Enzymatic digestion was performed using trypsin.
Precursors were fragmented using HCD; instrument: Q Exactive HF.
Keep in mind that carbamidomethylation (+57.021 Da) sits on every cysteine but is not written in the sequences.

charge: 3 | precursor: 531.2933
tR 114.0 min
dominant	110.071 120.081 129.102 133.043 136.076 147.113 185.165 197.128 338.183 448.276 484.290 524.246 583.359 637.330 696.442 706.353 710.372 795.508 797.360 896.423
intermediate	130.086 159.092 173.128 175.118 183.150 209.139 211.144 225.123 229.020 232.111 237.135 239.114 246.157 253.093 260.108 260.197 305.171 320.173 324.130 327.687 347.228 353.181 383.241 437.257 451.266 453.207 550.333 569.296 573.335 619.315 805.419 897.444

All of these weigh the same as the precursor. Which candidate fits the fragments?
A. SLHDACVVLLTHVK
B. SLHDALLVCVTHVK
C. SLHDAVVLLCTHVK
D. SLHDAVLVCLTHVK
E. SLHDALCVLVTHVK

Candidate E, SLHDALCVLVTHVK. Ion matches (b and y): 6 for A, 8 for B, 6 for C, 6 for D and 12 for E.

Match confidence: 99%
Matched peaks: 110.071 immonium H; 129.102 y1-18; 130.086 y1-17; 133.043 immonium C(cam); 147.113 y1; 173.128 a2; 209.139 internal-HV-28; 232.111 internal-CV-28; 237.135 internal-HV; 239.114 internal-TH; 253.093 internal-HD; 260.108 internal-CV; 320.173 b3-18; 324.130 internal-HDA; 338.183 b3; 383.241 y3; 451.266 internal-LVTH; 453.207 b4; 484.290 y4; 524.246 b5; 583.359 y5; 619.315 b6-18; 637.330 b6; 696.442 y6; 795.508 y7; 797.360 b7; 896.423 b8